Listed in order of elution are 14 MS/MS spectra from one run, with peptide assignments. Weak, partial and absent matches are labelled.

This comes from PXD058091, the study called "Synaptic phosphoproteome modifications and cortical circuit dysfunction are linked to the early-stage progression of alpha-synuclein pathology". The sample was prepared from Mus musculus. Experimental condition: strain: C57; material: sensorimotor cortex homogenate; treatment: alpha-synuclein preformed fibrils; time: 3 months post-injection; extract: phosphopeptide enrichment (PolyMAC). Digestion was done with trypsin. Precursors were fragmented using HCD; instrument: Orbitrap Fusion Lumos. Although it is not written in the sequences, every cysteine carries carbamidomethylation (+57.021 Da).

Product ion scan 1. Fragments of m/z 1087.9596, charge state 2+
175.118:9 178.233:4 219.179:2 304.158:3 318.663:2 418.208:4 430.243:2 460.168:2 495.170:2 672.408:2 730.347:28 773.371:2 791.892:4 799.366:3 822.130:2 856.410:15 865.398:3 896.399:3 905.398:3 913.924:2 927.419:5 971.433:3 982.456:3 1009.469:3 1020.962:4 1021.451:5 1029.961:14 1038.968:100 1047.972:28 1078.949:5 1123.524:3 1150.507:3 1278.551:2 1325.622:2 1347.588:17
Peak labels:
y1 175.118
y2 304.158
y3 418.208
int(SDEQ) 460.168
b4 495.170
y6 730.347
y14-H3PO4^2+ 791.892
y7-H3PO4 799.366
y15-H3PO4^2+ 856.410
y15-H2O^2+ 896.399
y15^2+ 905.398
y16-H3PO4^2+ 913.924
y8-H3PO4 927.419
precursor-H3PO4^2+ 1038.968
precursor-H2O^2+ 1078.949
b10 1150.507
b11 1278.551
b12-H3PO4 1347.588
Rank 1: YSDEQLNSGRQS(ph)PSQNER
P(correct): 99%
Close rivals: none
Modified residues: phosphorylation on S12; Chemical formula: C83H132N29O38P; Matched intensity: 72%; Bonds covered: 8 of 17; Precursor neutral mass: 2173.905 Da; Order not fixed by the main ion series: Y1-D3, Q5-R10, P13-Q15

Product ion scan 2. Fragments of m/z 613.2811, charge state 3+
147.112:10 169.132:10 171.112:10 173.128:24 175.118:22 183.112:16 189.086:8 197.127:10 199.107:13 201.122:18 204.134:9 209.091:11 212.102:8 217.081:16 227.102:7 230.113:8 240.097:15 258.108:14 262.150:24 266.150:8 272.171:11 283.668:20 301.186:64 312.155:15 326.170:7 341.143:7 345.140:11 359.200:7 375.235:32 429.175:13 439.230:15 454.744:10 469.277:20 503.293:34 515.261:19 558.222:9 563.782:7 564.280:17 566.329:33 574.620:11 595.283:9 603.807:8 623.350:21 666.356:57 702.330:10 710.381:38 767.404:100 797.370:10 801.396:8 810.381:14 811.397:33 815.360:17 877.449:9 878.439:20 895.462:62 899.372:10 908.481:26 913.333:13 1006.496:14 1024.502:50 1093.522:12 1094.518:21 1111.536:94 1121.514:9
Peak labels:
y1 147.112
y2 204.134
a2 230.113
b2-H2O 240.097
b2 258.108
int(PPA) 266.150
y6^2+ 283.668
y3 301.186
b3 345.140
y10^2+ 454.744
y5 469.277
y6 566.329
y7 623.350
y8 710.381
y10 908.481
b7-NH3 913.333
Rank 1: QESFT(ph)KEPTSGPPAPGK
P(correct): 75%
Close rivals: QES(ph)FTKEPTSGPPAPGK - 10%
Precursor neutral mass: 1836.821 Da
Likely also present: ISEQTYQLSR, charge 2, m/z 612.82; its peaks: y1 175.118, b2 201.122, y2 262.150, y3 375.235, y4 503.293, y5 666.356, y6 767.404, y7 895.462, y8 1024.502, y9 1111.536

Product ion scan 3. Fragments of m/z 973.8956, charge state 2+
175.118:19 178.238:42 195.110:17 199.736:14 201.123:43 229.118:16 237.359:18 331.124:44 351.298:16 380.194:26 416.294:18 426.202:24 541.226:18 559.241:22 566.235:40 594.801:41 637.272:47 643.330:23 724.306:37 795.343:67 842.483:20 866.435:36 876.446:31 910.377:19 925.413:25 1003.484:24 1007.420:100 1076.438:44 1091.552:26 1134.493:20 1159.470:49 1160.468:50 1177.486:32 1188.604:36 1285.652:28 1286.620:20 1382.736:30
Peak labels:
y1 175.118
a2 201.123
b2 229.118
int(TGGD) 331.124
b5-H2O 426.202
b6-H2O 541.226
b6 559.241
y5 566.235
y6 637.272
y7 724.306
y8 795.343
y9 910.377
y10 1007.420
y11-H3PO4 1076.438
y12-H3PO4 1177.486
Rank 1: DLTGGDLTS(ph)PDASASSCGR
P(correct): 98%
Close rivals: none
Modified residues: phosphorylation on S9; Chemical formula: C72H120N23O36PS; Matched intensity: 49%; Bonds covered: 9 of 18; Precursor neutral mass: 1945.777 Da; Order not fixed by the main ion series: D1-L2, T3-D6, L7-S9, S15-G18

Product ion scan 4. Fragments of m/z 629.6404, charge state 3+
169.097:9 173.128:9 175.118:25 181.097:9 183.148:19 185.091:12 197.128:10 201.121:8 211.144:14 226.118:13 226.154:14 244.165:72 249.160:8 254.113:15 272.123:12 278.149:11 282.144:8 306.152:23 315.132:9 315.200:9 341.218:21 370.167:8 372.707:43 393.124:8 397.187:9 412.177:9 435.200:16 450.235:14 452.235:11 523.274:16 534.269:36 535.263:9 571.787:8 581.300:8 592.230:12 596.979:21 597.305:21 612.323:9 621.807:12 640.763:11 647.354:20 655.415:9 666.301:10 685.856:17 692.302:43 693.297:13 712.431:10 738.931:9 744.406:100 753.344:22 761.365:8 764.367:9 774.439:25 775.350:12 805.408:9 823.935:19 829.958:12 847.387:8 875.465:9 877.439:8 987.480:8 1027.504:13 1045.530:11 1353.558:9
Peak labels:
y1 175.118
a3 278.149
y6^2+ 372.707
y3 435.200
b10-H3PO4^2+ 523.274
y4 534.269
precursor-H3PO4^3+ 596.979
y11-H3PO4^2+ 621.807
y5 647.354
y12-H3PO4^2+ 685.856
y6 744.406
y14-H3PO4^2+ 823.935
b10-H3PO4 1045.530
Rank 1: AAYLKDGS(ph)KEPIVEMR
P(correct): 98%
Close rivals: none
Modified residues: phosphorylation on S8; Chemical formula: C79H132N21O28PS; Matched intensity: 34%; Bonds covered: 5 of 15; Precursor neutral mass: 1885.899 Da; Order not fixed by the main ion series: A1-E10, E14-M15

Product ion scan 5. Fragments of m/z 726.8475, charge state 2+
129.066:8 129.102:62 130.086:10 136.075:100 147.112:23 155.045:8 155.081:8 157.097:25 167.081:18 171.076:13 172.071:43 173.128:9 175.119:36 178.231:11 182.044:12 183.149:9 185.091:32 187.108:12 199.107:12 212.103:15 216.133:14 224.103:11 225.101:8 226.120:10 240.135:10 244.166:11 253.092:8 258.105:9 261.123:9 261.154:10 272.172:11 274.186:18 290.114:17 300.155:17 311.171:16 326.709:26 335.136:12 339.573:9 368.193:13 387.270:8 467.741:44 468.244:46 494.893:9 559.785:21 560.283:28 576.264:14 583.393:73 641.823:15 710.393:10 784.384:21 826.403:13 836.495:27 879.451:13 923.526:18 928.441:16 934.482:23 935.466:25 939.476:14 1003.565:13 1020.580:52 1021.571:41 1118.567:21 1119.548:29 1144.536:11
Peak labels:
imm. Y 136.075
b2-NH3 155.045
int(PS-CO) 157.097
int(PS-H2O) 167.081
b2 172.071
y1 175.119
int(PS) 185.091
int(YP) 261.123
y2 274.186
y6-H3PO4^2+ 326.709
b3 335.136
y3 387.270
y8^2+ 467.741
y8^2+ M+1 468.244
y10^2+ 559.785
y10^2+ M+1 560.283
y5 583.393
y8-H3PO4 836.495
y9-H3PO4 923.526
y8 934.482
y10-H3PO4 1020.580
y10 1118.567
Rank 1: GNYPSPSS(ph)PVIVR
P(correct): 90%
Close rivals: GNYPSPS(ph)SPVIVR - 10%
Modified residues: phosphorylation on S8; Chemical formula: C61H98N17O22P; Matched intensity: 53%; Bonds covered: 7 of 12; Precursor neutral mass: 1451.680 Da; Order not fixed by the main ion series: G1-N2, P4-S5, P6-S8, P9-V10

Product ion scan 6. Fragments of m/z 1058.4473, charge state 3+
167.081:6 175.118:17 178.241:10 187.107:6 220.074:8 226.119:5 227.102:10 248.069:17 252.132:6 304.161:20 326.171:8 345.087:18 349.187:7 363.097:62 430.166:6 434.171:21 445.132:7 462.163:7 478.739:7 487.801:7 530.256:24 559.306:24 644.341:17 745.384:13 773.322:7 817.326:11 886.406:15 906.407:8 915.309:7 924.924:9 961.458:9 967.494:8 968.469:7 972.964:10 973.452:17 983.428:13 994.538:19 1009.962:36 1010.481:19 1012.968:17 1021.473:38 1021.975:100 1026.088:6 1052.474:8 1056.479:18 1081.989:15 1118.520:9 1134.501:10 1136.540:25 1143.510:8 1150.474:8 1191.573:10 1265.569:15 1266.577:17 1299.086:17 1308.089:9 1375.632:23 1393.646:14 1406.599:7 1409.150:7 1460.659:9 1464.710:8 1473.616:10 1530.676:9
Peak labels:
y1 175.118
a2 220.074
b2 248.069
int(PPG) 252.132
y2 304.161
b3-H2O 345.087
int(PPGP) 349.187
b3 363.097
a4 434.171
b4 462.163
y4 530.256
y6 745.384
b7-H2O 773.322
y17-NH3^2+ 1012.968
y17^2+ 1021.473
y9-H2O 1118.520
y9 1136.540
y10 1265.569
y10 M+1 1266.577
y11-H2O 1375.632
y11 1393.646
y12 1530.676
Rank 1: CSDVSELSSS(ph)PPGPYHQEPYMSKPEER
P(correct): 45%
Close rivals: CSDVS(ph)ELSSSPPGPYHQEPYMSKPEER - 25%; CSDVSELS(ph)SSPPGPYHQEPYMSKPEER - 15%; CSDVSELSS(ph)SPPGPYHQEPYMSKPEER - 10%
Precursor neutral mass: 3172.320 Da

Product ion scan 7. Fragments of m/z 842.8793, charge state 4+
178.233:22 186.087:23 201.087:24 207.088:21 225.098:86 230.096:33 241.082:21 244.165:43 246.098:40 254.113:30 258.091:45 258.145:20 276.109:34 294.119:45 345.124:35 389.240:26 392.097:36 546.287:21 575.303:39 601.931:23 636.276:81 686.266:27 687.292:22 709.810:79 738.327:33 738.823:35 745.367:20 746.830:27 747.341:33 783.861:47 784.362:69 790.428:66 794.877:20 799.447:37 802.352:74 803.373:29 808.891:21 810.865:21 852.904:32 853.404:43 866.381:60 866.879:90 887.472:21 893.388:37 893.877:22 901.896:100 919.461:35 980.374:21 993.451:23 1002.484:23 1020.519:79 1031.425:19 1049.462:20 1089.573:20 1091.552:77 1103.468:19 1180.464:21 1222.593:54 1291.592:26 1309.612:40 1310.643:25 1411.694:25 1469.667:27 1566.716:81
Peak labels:
int(GQ) 186.087
b2-H2O 207.088
b2 225.098
int(PC-CO) 230.096
int(PC) 258.091
y2-H2O 258.145
b3-H3PO4 294.119
int(PCS) 345.124
y3 389.240
b3 392.097
y10^2+ 546.287
y5 575.303
b11^2+ 636.276
b18^3+ 687.292
b12^2+ 709.810
b13^2+ 738.327
b13^2+ M+1 738.823
y14^2+ 783.861
y14^2+ M+1 784.362
y7 790.428
b14^2+ 802.352
y15-NH3^2+ 810.865
b16-H3PO4^2+ 852.904
b16-H3PO4^2+ M+1 853.404
b15^2+ 866.381
b15^2+ M+1 866.879
b16-NH3^2+ 893.388
b16^2+ 901.896
y8 919.461
y9 1020.519
y19^2+ 1049.462
y10 1091.552
b9 1103.468
y11 1222.593
y12 1309.612
y13 1469.667
y14 1566.716
Rank 1: HSS(ph)PITDREPAFGQQAPCSMATESKGELEK
P(correct): 90%
Close rivals: none
Modified residues: phosphorylation on S3; Chemical formula: C137H219N40O53PS2; Matched intensity: 72%; Bonds covered: 18 of 29; Precursor neutral mass: 3367.488 Da; Order not fixed by the main ion series: H1-S2, P4-E9, P10-A11, S24-K25, G26-E27, L28-K30

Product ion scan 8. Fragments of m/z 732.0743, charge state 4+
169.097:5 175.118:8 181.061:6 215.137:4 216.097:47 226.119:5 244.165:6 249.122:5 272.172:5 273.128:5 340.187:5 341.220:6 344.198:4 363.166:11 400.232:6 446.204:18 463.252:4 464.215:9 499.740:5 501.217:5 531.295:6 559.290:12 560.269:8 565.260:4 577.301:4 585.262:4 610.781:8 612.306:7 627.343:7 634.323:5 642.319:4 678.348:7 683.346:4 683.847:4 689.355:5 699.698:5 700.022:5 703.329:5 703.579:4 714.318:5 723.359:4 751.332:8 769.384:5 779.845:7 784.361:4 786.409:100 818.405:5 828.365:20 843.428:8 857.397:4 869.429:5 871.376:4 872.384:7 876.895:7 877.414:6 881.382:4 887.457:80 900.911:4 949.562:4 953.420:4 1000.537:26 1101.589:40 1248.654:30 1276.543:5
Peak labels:
y1 175.118
y3 400.232
y12^3+ 501.217
y4 560.269
y12^2+ 751.332
y13^2+ 779.845
y6 784.361
b7 818.405
y14^2+ 828.365
y7 871.376
y15^2+ 876.895
b8-H2O 887.457
y10 1276.543
Rank 1: KPPAFYNSTS(ph)PPGPQFEESSHCPQR
P(correct): 40%
Close rivals: KPPAFY(ph)NSTSPPGPQFEESSHCPQR - 30%; KPPAFYNS(ph)TSPPGPQFEESSHCPQR - 10%; KPPAFYNST(ph)SPPGPQFEESSHCPQR - 5%
Precursor neutral mass: 2924.268 Da
Likely also present: SQFTITPGSEQIR, charge 2, m/z 732.38; its peaks: b2 216.097, b3 363.166, b4 464.215, b5 577.301, b6 678.348, y6 689.355, y7 786.409, y10 1101.589

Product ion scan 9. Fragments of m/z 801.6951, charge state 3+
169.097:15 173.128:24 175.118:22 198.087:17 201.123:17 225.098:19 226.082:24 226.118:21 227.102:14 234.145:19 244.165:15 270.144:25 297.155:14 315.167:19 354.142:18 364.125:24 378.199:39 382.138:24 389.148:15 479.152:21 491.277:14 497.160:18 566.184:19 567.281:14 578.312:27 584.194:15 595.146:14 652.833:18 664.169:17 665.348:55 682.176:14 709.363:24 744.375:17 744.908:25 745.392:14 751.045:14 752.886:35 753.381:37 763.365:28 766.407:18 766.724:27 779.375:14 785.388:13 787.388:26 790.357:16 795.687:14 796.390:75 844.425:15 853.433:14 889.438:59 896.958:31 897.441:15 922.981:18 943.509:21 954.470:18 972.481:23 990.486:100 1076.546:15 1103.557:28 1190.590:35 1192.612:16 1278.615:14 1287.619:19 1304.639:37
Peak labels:
int(SI-CO) 173.128
int(SI) 201.123
b2-H2O 225.098
b2-NH3 226.082
y2 234.145
int(SLN-H2O) 297.155
int(SLN) 315.167
y4 378.199
y5 491.277
y6 578.312
b5-NH3 595.146
y13^2+ 652.833
y7 665.348
b6-NH3 682.176
y14^2+ 709.363
y15-NH3^2+ 744.375
y15^2+ 752.886
y15^2+ M+1 753.381
y8-NH3 785.388
y16-H2O^2+ 787.388
precursor-H2O^3+ 795.687
y16^2+ 796.390
y17-NH3^2+ 844.425
y9 889.438
y10-H2O 972.481
y10 990.486
y11 1103.557
y12 1190.590
y13-NH3 1287.619
y13 1304.639
Rank 1: QNSS(ph)DSISSLNSITSHSSIGSSK
P(correct): 45%
Close rivals: QNS(ph)SDSISSLNSITSHSSIGSSK - 40%; QNSSDS(ph)ISSLNSITSHSSIGSSK - 10%
Precursor neutral mass: 2402.063 Da

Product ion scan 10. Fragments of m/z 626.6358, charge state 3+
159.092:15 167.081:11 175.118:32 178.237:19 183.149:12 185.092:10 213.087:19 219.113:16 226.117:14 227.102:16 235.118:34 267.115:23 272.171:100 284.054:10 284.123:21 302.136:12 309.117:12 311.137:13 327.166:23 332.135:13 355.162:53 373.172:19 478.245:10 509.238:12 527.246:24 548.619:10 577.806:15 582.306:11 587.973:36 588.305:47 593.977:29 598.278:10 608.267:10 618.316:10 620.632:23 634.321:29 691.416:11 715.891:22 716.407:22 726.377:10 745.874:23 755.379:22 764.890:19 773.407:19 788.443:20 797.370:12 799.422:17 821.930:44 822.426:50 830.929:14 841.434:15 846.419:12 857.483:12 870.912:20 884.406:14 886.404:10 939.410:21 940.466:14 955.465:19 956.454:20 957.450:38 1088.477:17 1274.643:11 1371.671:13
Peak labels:
y1 175.118
b2 235.118
y2 272.171
b3-H2O 332.135
precursor-H3PO4^3+ 593.977
precursor-H2O^3+ 620.632
y13-H3PO4^2+ 715.891
y13^2+ 764.890
y14-H3PO4^2+ 773.407
y15-H3PO4^2+ 821.930
y15-H3PO4^2+ M+1 822.426
y8-H3PO4 841.434
y15^2+ 870.912
y8 939.410
Rank 1: HPDISYILGTEGRS(ph)PR
P(correct): 85%
Close rivals: anything else - 15%
Modified residues: phosphorylation on S14; Chemical formula: C78H125N24O28P; Matched intensity: 34%; Bonds covered: 6 of 15; Precursor neutral mass: 1876.886 Da; Order not fixed by the main ion series: I4-L8, G9-S14

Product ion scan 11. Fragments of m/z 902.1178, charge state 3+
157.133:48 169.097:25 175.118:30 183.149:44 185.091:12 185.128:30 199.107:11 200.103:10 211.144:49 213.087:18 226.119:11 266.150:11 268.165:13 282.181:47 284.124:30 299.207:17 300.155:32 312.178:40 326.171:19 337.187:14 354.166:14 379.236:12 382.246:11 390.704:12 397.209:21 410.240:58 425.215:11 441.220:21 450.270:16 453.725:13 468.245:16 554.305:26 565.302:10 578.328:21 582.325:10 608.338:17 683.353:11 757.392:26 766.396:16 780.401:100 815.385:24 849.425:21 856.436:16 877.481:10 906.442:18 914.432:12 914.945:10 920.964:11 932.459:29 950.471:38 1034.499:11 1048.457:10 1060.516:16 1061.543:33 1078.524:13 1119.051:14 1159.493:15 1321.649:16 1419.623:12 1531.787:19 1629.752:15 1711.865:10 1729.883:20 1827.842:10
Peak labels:
a2 157.133
int(PA) 169.097
y1 175.118
int(PL-CO) 183.149
int(DP-CO) 185.091
b2 185.128
int(PT) 199.107
int(AQ) 200.103
int(PL) 211.144
int(DP) 213.087
int(QP) 226.119
int(PAP) 266.150
int(PLG) 268.165
int(APL) 282.181
int(DPA) 284.124
b3 300.155
y2 312.178
int(LDP) 326.171
int(PAPL) 379.236
y6^2+ 390.704
b4 397.209
int(PLAQ) 410.240
y7-H3PO4^2+ 425.215
y3 441.220
int(PAPLA) 450.270
b5 468.245
y4 554.305
b6 565.302
int(PAPLAQ) 578.328
int(PLGSVQ) 582.325
int(PLAQPT) 608.338
y5 683.353
y14-H3PO4^2+ 766.396
y6 780.401
y14^2+ 815.385
y7-H3PO4 849.425
b9 877.481
y16^2+ 914.432
y8-H3PO4 950.471
y8 1048.457
y9-H3PO4 1078.524
y20^2+ 1119.051
y12-H3PO4 1321.649
y12 1419.623
y14-H3PO4 1531.787
y14 1629.752
y16-H3PO4 1729.883
Rank 1: ALDPAPLAQPTPLGSVQTS(ph)PELEHR
P(correct): 99%
Close rivals: none
Modified residues: phosphorylation on S19; Chemical formula: C115H187N32O41P; Matched intensity: 80%; Bonds covered: 15 of 24; Precursor neutral mass: 2703.332 Da; Order not fixed by the main ion series: A1-L2, L7-Q9, P10-T11, P12-L13, G14-Q17, T18-S19

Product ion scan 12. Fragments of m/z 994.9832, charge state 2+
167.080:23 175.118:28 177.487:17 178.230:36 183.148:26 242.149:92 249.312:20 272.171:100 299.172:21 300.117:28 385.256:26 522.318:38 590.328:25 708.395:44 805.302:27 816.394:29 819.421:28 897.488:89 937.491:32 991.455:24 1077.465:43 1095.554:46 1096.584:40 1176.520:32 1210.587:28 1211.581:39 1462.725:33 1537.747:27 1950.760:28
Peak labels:
y1 175.118
b2 242.149
y2 272.171
int(QLG) 299.172
y3 385.256
y4 522.318
y5 708.395
y9 1095.554
y10 1210.587
y10 M+1 1211.581
Rank 1: LQLGSS(ph)LDSSNVWHLPR
P(correct): 60%
Close rivals: LQLGS(ph)SLDSSNVWHLPR - 40%
Precursor neutral mass: 1987.952 Da

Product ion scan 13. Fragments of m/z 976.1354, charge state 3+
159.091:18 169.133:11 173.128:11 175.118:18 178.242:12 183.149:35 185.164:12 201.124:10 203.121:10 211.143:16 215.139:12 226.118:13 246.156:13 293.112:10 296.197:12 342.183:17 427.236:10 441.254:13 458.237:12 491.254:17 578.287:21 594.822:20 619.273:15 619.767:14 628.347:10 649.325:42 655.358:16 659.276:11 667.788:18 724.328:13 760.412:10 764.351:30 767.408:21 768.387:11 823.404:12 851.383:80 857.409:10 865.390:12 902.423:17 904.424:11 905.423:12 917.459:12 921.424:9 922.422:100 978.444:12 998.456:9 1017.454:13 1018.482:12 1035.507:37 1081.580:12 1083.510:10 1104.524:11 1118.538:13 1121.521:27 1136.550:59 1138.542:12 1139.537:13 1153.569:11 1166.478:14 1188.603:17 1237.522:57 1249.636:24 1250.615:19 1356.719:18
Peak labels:
imm. W 159.091
y1 175.118
int(PI-CO) 183.149
a2 185.164
int(PI) 211.143
int(IT) 215.139
int(PIM) 342.183
int(PIMV) 441.254
y4 491.254
y5 578.287
y6 649.325
b5 655.358
y7 764.351
y8 851.383
y24^3+ 905.423
y9 922.422
y10-NH3 1018.482
y10 1035.507
y11-H2O 1118.538
y11 1136.550
b10-H3PO4 1139.537
b9 1166.478
b10 1237.522
y12 1249.636
Rank 1: LVWQQSS(ph)QEAPIMVITLASDASSQTR
P(correct): 50%
Close rivals: LVWQQS(ph)SQEAPIMVITLASDASSQTR - 50%
Precursor neutral mass: 2925.384 Da

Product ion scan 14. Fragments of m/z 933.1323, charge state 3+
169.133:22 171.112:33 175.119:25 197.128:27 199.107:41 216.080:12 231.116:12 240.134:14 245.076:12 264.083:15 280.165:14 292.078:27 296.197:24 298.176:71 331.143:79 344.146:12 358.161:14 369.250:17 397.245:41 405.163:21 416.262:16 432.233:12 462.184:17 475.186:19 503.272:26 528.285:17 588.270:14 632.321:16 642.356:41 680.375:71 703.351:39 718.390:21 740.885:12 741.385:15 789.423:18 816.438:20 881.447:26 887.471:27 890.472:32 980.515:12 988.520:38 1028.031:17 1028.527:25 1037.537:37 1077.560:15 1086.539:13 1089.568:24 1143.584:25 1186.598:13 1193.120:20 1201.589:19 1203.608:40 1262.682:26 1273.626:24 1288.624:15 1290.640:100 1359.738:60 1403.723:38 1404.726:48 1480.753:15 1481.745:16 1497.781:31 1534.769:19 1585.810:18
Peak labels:
a2 171.112
y1 175.119
b2 199.107
b3-H2O 280.165
int(PVV) 296.197
b3 298.176
int(VDE) 344.146
int(DEI) 358.161
a4 369.250
b4 397.245
y4 416.262
int(MVDE) 475.186
b5 528.285
y6 642.356
y12^2+ 680.375
int(PPKFTF) 718.390
y7 789.423
y8 890.472
y9 1037.537
y11 1262.682
y12 1359.738
b15-H3PO4 1534.769
Rank 1: TPVVMVDEILSSS(ph)PPKFTFPEAGLR
P(correct): 55%
Close rivals: TPVVMVDEILS(ph)SSPPKFTFPEAGLR - 30%; TPVVMVDEILSS(ph)SPPKFTFPEAGLR - 10%
Precursor neutral mass: 2796.375 Da
Likely also present: AVCMLSNTTAIAEAWAR, charge 2, m/z 932.96; its peaks: b3 331.143, y3 432.233, b4 462.184, y4 503.272, y6 703.351, y7 816.438, y8 887.471, y9 988.520, y10 1089.568, y11 1203.608, y12 1290.640, y13 1403.723